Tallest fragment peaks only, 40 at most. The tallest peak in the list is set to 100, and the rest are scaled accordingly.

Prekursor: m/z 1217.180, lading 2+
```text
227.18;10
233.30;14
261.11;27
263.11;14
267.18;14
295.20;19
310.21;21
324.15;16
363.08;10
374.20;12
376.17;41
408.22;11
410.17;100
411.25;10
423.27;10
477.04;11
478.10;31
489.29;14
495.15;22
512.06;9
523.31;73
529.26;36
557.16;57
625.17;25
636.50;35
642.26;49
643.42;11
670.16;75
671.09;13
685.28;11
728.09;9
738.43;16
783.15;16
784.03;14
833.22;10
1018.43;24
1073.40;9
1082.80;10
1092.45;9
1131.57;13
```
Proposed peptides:
1) FFDFIIPVIPIINASNSGDILK (highly likely)
Modifications: none; Elemental formula: C117H181N25O31; Share of listed intensity explained: 49%; Bonds covered: 10 of 21; Protein: Uncharacterized membrane protein YobI (yobI, O34784); Protein positions: 316-337; Protein's organism: Bacillus subtilis; Observed mass: 2432.345 Da; Order not shown by the fragments: P7-V8, P10-I11, N13-A14, S15-K22
Peak assignments: 410.17 -> b3, 670.16 -> b5, 557.16 -> b4, 642.26 -> a5, 529.26 -> a4, 1018.43 -> y10, 295.20 -> b2, 783.15 -> b6, 267.18 -> a2, 671.09 -> b5 iso1, 1131.57 -> y11, 411.25 -> b3 iso1, 833.22 -> y8, 1092.45 -> b9, 728.09 -> y14++

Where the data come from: The sample comes from Bacillus subtilis subsp. subtilis NCIB 3610 = ATCC 6051 = DSM 10. Experimental condition: strain: NCIB 3610; material: pellicle biofilm cells; time: 32 h. Cleaved with trypsin. Tandem mass spectra were obtained by HCD. Low-resolution MS/MS; allow 0.5 m/z on fragment masses.